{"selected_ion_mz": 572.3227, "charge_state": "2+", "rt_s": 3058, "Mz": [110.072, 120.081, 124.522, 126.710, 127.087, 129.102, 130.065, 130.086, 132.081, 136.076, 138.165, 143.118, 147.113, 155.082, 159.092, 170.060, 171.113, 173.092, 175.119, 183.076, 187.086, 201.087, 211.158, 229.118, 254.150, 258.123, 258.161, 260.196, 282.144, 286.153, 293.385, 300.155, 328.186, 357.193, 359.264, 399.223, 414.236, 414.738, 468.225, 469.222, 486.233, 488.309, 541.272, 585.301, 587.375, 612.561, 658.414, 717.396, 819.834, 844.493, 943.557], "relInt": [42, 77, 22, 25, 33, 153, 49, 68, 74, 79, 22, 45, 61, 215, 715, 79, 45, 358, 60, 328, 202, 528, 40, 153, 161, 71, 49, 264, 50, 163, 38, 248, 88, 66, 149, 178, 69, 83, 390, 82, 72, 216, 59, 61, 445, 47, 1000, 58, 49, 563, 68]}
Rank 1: EAVWAVEVLK, 99%
Elemental formula: C54H86N12O15; Precursor error: -2.4 ppm; Share of listed intensity explained: 80%; From protein: S-methylmethionine--homocysteine S-methyltransferase BHMT2 (BHMT2, Q9H2M3); Residues: 157-166; Taxon: Homo sapiens; Neutral mass: 1142.631 Da
Interpreted peaks: y1-H2O 129.102, y1-NH3 130.086, internal-AV-CO 143.118, y1 147.113, immonium W 159.092, internal-AV 171.113, a2 173.092, b2-H2O 183.076, b2 201.087, internal-VE 229.118, internal-WA 258.123, internal-VW-CO 258.161, y2 260.196, b3-H2O 282.144, internal-VW 286.153, b3 300.155, internal-VEV 328.186, internal-AVW 357.193, y3 359.264, internal-AVEV 399.223, y7-NH3(2+) 414.236, b4-H2O 468.225, b4 486.233, y4 488.309, y5 587.375, y6 658.414, y7 844.493, y8 943.557

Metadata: The biological material was derived from Homo sapiens. Peptide fragmentation: HCD.